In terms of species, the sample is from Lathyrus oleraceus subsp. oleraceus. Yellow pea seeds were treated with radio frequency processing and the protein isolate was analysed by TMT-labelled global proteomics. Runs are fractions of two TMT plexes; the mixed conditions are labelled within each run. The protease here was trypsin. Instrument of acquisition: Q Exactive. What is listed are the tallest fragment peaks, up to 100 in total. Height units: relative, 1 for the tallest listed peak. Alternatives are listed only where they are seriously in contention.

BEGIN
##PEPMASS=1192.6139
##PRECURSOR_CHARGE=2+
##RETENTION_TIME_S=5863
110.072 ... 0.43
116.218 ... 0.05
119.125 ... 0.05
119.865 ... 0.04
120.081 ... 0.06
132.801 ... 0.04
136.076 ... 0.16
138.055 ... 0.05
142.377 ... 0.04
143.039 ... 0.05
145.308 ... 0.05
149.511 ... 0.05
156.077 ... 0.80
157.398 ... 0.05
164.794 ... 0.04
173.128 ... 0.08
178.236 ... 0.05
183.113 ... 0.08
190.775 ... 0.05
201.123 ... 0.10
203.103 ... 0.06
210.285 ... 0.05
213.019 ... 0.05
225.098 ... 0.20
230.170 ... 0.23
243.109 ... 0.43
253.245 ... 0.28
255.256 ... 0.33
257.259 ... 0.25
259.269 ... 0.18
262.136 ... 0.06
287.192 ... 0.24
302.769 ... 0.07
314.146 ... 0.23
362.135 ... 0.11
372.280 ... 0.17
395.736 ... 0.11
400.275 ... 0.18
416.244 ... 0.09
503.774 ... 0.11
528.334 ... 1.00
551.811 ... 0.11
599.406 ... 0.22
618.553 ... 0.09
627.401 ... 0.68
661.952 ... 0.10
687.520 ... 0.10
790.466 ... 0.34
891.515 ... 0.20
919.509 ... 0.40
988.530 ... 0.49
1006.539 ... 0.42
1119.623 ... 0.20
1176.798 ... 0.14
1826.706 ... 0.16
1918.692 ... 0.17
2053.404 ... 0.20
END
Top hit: [TMT6plex]-GIQVYESLISSLSSFTEASH
Confidence in the match: secure, 99%
Mods: a TMT 6/10/11-plex tag on the N-terminus | Share of listed intensity explained: 68% | From protein: N-acyl-aliphatic-L-amino acid amidohydrolase (KIW84_022447, A0A9D4YAH0) | Precursor neutral mass: 2383.213 Da
Fragment assignments: b(3)+ 528.334 | y(1)+ 156.077 | b(4)+ 627.401 | b(7)-H2O+ 988.530 | immonium H 110.072 | y(2)+ 243.109 | b(7)+ 1006.539 | b(6)+ 919.509 | b(5)+ 790.466 | b(1)+ 287.192 | cleaved tag 230.170 | y(3)+ 314.146 | a(4)+ 599.406 | y(2)-H2O+ 225.098 | b(8)+ 1119.623 | a(6)+ 891.515 | b(2)+ 400.275 | a(2)+ 372.280 | immonium Y 136.076 | SL internal 201.123 | SL-H2O internal 183.113 | SL-CO internal 173.128 | immonium F 120.081